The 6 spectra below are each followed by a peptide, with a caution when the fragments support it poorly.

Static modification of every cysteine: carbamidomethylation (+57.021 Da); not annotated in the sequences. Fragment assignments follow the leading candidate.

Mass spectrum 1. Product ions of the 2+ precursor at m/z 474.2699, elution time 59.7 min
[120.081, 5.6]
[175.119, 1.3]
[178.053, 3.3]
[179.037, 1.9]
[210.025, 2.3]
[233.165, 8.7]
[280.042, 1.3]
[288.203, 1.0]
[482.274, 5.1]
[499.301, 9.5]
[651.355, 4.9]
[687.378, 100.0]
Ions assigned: 687.378 [b6], 233.165 [a2], 120.081 [imm F]
Putative peptide: IFQGQINK (0.25); else anything else (0.75)

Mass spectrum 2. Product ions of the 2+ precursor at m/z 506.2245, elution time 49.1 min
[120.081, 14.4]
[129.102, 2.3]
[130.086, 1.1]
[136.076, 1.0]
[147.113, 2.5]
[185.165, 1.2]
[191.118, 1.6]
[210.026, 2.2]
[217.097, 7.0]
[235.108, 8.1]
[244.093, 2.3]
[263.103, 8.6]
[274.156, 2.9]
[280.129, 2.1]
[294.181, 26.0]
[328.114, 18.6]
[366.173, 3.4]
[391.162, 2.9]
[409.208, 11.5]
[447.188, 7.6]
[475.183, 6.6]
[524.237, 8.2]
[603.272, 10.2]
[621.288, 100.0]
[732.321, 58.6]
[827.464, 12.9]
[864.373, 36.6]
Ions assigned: 621.288 [y5], 732.321 [y6-NH3], 864.373 [y7], 294.181 [y2], 328.114 [int. PDD], 120.081 [imm F], 409.208 [y3], 603.272 [y5-H2O], 263.103 [b2], 524.237 [y4], 235.108 [a2], 475.183 [int. PDDF], 366.173 [y6-H2O²⁺], 391.162 [b3], 147.113 [y1], 129.102 [y1-H2O], 244.093 [int. DQ], 130.086 [y1-NH3]
Putative peptide: FDQPDDFK (0.99)
Chemical formula: C46H62N10O16
Precursor error: -0.1 ppm

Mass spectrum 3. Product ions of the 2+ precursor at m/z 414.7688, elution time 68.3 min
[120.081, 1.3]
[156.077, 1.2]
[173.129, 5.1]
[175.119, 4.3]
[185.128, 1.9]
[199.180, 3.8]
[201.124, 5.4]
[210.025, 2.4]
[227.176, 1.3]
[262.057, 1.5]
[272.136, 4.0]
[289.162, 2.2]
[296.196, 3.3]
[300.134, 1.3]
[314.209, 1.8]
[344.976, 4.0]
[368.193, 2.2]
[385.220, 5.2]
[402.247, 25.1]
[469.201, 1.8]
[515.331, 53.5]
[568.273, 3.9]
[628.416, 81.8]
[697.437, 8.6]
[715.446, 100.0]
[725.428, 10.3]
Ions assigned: 715.446 [y6], 628.416 [y5], 515.331 [y4], 402.247 [y3], 697.437 [y6-H2O], 201.124 [b2], 385.220 [y3-NH3], 173.129 [a2], 175.119 [y1], 272.136 [y2-NH3], 199.180 [int. LI-CO], 296.196 [b3-H2O], 289.162 [y2], 314.209 [b3], 227.176 [int. LI]
Putative peptide: LSLILNR (0.90); else LSLIINR (0.05)
I/L variants: identical fragment masses.
Chemical formula: C37H69N11O10
Precursor error: +0.2 ppm

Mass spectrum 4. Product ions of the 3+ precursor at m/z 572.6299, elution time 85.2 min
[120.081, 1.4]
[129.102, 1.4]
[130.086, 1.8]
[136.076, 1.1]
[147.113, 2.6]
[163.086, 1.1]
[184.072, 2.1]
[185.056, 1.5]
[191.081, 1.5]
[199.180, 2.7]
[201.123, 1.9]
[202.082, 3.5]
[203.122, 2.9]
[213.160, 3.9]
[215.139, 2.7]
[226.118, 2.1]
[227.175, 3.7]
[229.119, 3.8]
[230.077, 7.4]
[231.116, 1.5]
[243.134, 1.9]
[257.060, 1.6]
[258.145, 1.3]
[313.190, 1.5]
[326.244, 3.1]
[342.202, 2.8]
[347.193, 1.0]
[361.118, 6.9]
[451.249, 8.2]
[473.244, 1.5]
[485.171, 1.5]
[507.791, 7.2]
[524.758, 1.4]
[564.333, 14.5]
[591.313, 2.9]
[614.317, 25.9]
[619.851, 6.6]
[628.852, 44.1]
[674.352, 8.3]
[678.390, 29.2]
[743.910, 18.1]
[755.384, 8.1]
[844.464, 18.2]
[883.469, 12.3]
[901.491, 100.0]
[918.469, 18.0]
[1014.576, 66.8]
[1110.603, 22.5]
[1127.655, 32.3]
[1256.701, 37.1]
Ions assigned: 901.491 [y8], 1014.576 [y9], 628.852 [y11²⁺], 1256.701 [y11], 1127.655 [y10], 678.390 [y12²⁺], 844.464 [y7], 743.910 [y13²⁺], 564.333 [y10²⁺], 451.249 [y8²⁺], 230.077 [b2], 507.791 [y9²⁺], 361.118 [b3], 619.851 [y11-H2O²⁺], 229.119 [int. VE], 227.175 [int. LL], 202.082 [a2], 591.313 [y5], 203.122 [int. MV-CO], 342.202 [int. VEL], 199.180 [int. LL-CO], 215.139 [int. EL-CO], 147.113 [y1], 201.123 [int. VE-CO], 243.134 [int. EL], 130.086 [y1-NH3], 473.244 [int. MVEL], 231.116 [int. MV], 120.081 [imm F], 129.102 [y1-H2O], 258.145 [y2-H2O], 347.193 [y3]
Putative peptide: NDMVELLGPRPFAEK (0.99)
Chemical formula: C76H122N20O23S
Precursor error: -2.0 ppm

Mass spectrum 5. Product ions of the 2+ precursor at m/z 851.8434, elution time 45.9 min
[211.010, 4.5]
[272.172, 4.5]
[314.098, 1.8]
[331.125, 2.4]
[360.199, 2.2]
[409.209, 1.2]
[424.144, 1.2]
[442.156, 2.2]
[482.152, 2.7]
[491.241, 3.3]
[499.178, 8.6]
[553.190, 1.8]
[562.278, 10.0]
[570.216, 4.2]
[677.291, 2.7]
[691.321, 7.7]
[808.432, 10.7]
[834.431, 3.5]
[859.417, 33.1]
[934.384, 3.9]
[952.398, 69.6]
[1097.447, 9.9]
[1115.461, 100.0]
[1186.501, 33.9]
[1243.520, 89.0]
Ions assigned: 1115.461 [y9], 1243.520 [y11], 952.398 [y8], 1186.501 [y10], 562.278 [y5], 1097.447 [y9-H2O], 499.178 [b5-H2O], 691.321 [y6], 570.216 [b6-H2O], 934.384 [y8-H2O], 491.241 [y4], 677.291 [y12-H2O²⁺], 331.125 [int. SDQ], 360.199 [y3], 442.156 [b4-H2O], 314.098 [b3-H2O]
Putative peptide: ESDQGAYTCEAMNAR (0.99)
Chemical formula: C66H103N21O28S2
Precursor error: -0.0 ppm

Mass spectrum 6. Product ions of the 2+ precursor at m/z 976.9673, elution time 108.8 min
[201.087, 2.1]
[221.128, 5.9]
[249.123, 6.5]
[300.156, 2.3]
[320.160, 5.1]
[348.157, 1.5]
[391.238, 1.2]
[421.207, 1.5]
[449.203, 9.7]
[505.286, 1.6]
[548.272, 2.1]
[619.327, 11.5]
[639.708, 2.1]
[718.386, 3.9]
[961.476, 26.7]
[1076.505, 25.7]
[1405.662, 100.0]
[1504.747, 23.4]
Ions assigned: 1405.662 [y12], 961.476 [y8], 1076.505 [y9], 1504.747 [y13], 619.327 [y5], 449.203 [b4], 249.123 [b2], 221.128 [a2], 320.160 [b3], 718.386 [y6], 300.156 [int. AEV], 201.087 [int. AE], 548.272 [b5], 505.286 [y4], 421.207 [a4], 348.157 [int. FAE], 391.238 [y3]
Putative peptide: TFAEVTDLDNEVNNMLK (0.99)
Chemical formula: C83H133N21O31S
Precursor error: +0.2 ppm

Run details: Source organism: Homo sapiens. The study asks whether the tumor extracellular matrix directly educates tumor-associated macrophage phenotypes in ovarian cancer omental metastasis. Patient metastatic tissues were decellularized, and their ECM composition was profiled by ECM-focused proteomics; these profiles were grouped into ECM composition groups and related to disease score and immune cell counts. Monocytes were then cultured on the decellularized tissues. Decellularized tissue sections; ECM enriched, solubilized in 8 M urea, reduced, alkylated, Lys-C and trypsin digested; label-free nanoUPLC-MS/MS (Orbitrap), Mascot search. Cleavage enzyme: trypsin. Instrument of acquisition: Q Exactive.